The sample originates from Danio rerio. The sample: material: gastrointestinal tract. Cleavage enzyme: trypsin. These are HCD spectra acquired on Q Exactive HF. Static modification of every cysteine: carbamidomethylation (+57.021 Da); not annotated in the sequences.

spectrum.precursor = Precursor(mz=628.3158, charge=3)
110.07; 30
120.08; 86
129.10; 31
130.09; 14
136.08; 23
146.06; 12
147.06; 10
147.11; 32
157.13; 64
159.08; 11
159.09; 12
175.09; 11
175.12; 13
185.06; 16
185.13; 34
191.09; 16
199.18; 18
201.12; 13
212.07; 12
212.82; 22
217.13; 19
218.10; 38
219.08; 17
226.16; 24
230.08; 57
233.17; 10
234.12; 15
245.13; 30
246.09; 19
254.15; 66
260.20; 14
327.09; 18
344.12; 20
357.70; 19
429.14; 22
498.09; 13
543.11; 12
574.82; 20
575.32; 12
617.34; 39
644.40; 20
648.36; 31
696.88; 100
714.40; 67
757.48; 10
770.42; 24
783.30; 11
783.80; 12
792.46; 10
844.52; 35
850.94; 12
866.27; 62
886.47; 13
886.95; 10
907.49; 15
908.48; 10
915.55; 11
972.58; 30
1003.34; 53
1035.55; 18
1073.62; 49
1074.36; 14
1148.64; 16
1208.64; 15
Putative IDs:
1) DNNFPFIQDKEFQIK, probability 99%
Modifications: none; Elemental formula: C87H127N21O26; Calculated mass: 1881.9261 Da; Mass error: -0.3 ppm; Explained intensity: 32%; Backbone bonds with an ion: 10 of 14; Protein's organism: Danio rerio; Observed mass: 1881.926 Da; Stretches of unproven order: D1-N2, K10-Q13
Annotation: 147.11: y1; 260.20: y2; 792.46: y6; 907.49: y7; 1035.55: y8; 1148.64: y9; 574.82: y9^2+; 648.36: y10^2+; 696.88: y11^2+; 770.42: y12^2+; 230.08: b2; 344.12: b3; 129.10: y1-H2O; 130.09: y1-NH3; 212.07: b2-H2O; 327.09: b3-NH3; 120.08: immonium F